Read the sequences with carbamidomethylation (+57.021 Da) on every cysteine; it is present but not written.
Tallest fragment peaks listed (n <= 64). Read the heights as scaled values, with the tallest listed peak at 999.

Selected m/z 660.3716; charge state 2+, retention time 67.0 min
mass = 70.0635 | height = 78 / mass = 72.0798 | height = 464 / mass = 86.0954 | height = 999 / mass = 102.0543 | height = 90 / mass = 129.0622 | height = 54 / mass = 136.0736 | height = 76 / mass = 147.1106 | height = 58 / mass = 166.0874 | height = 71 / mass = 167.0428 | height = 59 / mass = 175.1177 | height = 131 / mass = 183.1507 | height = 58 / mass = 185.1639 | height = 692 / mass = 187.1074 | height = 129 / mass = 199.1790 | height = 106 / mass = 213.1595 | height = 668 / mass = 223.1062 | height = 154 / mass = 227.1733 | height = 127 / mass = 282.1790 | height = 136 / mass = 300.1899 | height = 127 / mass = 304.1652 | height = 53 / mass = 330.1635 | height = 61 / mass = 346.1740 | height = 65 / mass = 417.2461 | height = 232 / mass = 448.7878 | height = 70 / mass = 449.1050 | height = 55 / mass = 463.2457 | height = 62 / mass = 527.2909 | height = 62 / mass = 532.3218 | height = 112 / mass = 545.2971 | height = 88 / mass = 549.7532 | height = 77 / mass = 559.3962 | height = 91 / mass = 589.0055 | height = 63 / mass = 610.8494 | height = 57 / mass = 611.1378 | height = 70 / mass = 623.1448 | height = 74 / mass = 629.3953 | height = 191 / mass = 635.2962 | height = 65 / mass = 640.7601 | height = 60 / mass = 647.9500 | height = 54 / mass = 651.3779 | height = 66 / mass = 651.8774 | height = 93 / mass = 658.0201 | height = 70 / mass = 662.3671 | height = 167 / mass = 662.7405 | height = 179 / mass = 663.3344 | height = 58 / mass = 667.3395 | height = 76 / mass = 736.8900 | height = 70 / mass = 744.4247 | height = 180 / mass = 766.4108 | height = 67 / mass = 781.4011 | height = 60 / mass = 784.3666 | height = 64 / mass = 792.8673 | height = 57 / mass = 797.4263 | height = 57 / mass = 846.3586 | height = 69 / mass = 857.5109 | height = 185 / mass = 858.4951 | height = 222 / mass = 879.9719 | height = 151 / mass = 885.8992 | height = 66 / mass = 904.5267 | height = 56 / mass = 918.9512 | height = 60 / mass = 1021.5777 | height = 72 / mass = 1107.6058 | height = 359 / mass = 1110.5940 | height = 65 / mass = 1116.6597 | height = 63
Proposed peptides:
- VLSYLDVLLER - 0.90
Elemental formula: C61H102N14O18 | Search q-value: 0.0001 | Neutral mass: 1318.729 Da
Fragment assignments:
* 72.0798 = immonium V
* 86.0954 = immonium L/I
* 102.0543 = immonium E
* 136.0736 = immonium Y
* 175.1177 = y1
* 185.1639 = a2
* 199.1790 = internal LL-CO
* 213.1595 = b2
* 227.1733 = internal LL
* 282.1790 = b3-H2O
* 300.1899 = b3
* 304.1652 = y2
* 417.2461 = y3
* 545.2971 = y9-H2O^2
* 610.8494 = y10^2
* 629.3953 = y5
* 651.3779 = precursor-H2O^2
* 651.8774 = precursor-NH3^2
* 744.4247 = y6
* 857.5109 = y7
* 1107.6058 = y9

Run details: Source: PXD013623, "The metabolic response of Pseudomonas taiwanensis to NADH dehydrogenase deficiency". Species sampled: Pseudomonas taiwanensis. Sample details: strain: VLB120; material: cells. Digestion protease: trypsin. Mass spectrometer: 6550 iFunnel Q-TOF LC/MS.